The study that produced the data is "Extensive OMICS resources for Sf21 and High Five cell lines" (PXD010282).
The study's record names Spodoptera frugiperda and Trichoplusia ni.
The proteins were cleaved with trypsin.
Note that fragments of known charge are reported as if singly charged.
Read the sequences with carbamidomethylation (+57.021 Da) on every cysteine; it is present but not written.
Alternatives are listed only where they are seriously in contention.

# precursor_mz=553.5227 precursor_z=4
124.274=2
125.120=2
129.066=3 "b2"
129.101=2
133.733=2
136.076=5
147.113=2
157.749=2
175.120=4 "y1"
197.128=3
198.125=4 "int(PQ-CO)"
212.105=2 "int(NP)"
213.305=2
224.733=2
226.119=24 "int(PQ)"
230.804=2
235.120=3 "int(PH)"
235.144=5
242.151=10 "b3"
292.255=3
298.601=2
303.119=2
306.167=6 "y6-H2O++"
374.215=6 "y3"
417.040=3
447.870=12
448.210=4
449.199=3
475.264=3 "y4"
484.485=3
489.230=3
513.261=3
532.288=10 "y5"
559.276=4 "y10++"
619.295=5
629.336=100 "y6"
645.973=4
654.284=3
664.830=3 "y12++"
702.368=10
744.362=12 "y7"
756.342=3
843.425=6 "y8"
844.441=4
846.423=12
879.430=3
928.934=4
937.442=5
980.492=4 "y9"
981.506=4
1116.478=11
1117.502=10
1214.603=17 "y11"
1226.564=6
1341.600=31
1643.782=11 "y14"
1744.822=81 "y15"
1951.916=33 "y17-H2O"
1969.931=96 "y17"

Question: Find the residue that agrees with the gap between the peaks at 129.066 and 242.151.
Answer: The residue mass of leucine or isoleucine (L/I) is 113.084, which matches the gap of 113.085.

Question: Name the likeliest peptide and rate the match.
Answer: GALPQTWENPHHVDPGTQAR, 99%

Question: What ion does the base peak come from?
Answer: The peak at m/z 629.336 is y6: the last 6 residues (PGTQAR), charge 1+.

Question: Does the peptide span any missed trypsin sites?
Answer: Missed cleavages: none.

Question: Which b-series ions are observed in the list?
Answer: b2 and b3.